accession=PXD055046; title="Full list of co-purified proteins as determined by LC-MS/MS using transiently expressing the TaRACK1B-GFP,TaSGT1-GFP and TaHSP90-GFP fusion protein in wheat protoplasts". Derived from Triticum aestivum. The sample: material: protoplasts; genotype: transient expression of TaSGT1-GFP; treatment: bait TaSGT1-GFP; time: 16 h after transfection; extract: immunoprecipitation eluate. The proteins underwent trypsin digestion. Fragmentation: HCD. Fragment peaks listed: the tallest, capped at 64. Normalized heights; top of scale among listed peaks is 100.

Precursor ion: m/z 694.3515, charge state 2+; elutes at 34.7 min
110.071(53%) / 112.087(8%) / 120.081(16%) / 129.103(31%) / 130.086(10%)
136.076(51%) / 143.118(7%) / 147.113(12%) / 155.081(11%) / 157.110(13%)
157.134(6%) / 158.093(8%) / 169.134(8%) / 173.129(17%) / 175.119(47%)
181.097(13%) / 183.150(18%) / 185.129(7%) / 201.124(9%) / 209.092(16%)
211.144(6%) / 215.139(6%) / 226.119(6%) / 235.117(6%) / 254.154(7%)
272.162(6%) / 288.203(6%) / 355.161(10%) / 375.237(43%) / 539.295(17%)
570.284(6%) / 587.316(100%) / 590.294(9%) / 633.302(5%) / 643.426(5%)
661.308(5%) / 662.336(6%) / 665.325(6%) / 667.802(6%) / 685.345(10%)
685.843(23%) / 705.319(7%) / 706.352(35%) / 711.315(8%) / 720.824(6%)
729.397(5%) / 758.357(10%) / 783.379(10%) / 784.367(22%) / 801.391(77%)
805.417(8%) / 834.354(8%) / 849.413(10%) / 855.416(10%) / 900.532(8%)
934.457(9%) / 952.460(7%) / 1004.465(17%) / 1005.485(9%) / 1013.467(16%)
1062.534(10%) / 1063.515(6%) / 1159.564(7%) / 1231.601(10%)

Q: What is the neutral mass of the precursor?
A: 1386.688 Da, obtained as 2 × (m/z − 1.00728).

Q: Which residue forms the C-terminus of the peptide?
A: Arginine, written R.

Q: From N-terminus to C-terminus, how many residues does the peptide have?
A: Residues: 12.

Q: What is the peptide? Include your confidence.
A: RPAVDFDPDSLR
Posterior probability: 99%

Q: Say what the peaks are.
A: 112.087 is immonium R-17, 120.081 is immonium F, 157.110 is y1-18, 158.093 is y1-17, 173.129 is int SL-28, 175.119 is y1, 201.124 is int SL, 288.203 is y2, 375.237 is y3, 539.295 is b5, 570.284 is y5-17, 587.316 is y5, 685.345 is parent-18^2, 685.843 is parent-17^2, 783.379 is b7-18, 784.367 is b7-17, 801.391 is b7, 849.413 is y7, 1013.467 is b9, 1063.515 is y9, 1231.601 is y11

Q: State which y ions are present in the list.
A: y1, y2, y3, y5, y7, y9 and y11.

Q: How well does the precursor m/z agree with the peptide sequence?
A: From the calculated m/z, 694.3519, an error of -0.5 ppm follows.

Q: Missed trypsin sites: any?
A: Missed sites: 0.